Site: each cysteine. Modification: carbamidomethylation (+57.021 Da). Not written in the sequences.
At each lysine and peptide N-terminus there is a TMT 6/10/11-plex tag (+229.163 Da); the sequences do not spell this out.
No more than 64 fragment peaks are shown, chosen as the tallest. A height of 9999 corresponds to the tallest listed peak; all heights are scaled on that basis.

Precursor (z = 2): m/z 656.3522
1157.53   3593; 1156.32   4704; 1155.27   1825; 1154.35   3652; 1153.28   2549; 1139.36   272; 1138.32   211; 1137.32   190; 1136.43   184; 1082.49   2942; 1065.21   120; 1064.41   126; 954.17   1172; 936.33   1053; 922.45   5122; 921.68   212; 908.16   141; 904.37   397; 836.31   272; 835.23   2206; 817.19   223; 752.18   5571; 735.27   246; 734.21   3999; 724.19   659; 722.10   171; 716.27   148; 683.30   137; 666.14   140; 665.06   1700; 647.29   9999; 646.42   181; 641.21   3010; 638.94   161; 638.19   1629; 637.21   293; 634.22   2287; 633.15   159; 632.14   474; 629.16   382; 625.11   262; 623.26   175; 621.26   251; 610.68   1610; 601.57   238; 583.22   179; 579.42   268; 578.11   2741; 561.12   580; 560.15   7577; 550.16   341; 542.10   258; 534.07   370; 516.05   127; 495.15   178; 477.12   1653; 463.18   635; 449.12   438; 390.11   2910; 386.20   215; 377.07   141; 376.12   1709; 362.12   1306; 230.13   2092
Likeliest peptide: CSTSSPSK 99%
Mods: only the fixed ones | Elemental formula: C48[13C]8H96N12[15N]2O19S | Calculated mass: 1310.6906 Da | Precursor error: -0.6 ppm | Matched intensity: 48% | Bonds covered: 7 of 7 | From protein: Centrosomal protein of 170 kDa (Cep170, Q6A065) | Protein's organism: Mus musculus | Observed mass: 1310.690 Da
Labelled peaks:
376.12: y1
463.18: y2
560.15: y3
734.21: y5
835.23: y6
922.45: y7
390.11: b1
477.12: b2
578.11: b3
665.06: b4
752.18: b5
936.33: b7
542.10: y3-H2O
629.16: y4-H2O
817.19: y6-H2O
904.37: y7-H2O
362.12: a1
449.12: a2
550.16: a3
637.21: a4
724.19: a5
377.07: y1 iso1
561.12: y3 iso1
666.14: b4 iso1
735.27: y5 iso1
836.31: y6 iso1

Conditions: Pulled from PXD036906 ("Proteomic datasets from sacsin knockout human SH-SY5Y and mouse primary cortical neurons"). Organism of origin: Mus musculus. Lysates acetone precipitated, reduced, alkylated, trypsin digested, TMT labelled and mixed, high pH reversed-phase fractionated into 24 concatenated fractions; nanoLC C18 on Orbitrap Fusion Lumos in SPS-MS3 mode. Enzymatic digestion was performed using trypsin. Tandem mass spectra were obtained by CID. Expect fragment mass errors of up to 0.5 m/z.